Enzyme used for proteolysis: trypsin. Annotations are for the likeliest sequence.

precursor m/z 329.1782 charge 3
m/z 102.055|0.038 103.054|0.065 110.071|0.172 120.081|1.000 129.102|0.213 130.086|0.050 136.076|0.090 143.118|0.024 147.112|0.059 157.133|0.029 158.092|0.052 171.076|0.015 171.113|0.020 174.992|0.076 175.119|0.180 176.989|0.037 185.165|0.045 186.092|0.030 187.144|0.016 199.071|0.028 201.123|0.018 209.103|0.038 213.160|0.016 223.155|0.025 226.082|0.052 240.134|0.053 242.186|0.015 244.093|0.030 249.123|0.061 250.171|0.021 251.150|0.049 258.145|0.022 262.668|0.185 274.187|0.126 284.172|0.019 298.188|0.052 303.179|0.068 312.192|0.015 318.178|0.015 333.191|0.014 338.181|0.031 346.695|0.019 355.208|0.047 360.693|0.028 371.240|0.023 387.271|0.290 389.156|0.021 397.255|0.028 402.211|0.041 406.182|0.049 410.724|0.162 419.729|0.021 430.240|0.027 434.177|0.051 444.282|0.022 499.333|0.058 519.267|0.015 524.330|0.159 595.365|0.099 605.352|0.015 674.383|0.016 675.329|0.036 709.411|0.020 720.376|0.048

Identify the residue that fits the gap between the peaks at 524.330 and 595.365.
A gap of 71.035 fits alanine (A), residue mass 71.037.

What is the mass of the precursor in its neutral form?
Multiplying (m/z − 1.00728) by 3 gives a neutral mass of 984.513 Da.

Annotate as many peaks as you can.
imm. E 102.055 | imm. H 110.071 | imm. F 120.081 | y(1)-NH3 158.092 | y(1) 175.119 | internal-IV-CO 185.165 | internal-AH 209.103 | internal-IV 213.160 | internal-HI-CO 223.155 | internal-EN-H2O 226.082 | internal-EN 244.093 | a(2) 249.123 | internal-HI 251.150 | y(4)(2+) 262.668 | y(2) 274.187 | y(5)(2+) 298.188 | y(6)-NH3(2+) 346.695 | y(6)(2+) 355.208 | y(3) 387.271 | y(7)-H2O(2+) 410.724 | y(7)(2+) 419.729 | y(4) 524.330 | y(5) 595.365 | y(6) 709.411

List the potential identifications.
FENAHIVR
Probability: 0.99

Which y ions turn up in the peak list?
y1, y2, y3, y4, y5, y6 and y7.

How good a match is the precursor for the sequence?
The expected m/z is 329.1786, making the error -1.4 ppm.

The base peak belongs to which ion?
Ion: imm. F. m/z: 120.081. Corresponds to the immonium ion of phenylalanine.

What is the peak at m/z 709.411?
m/z 709.411 corresponds to y(6), i.e. the last 6 residues (NAHIVR), charge 1+.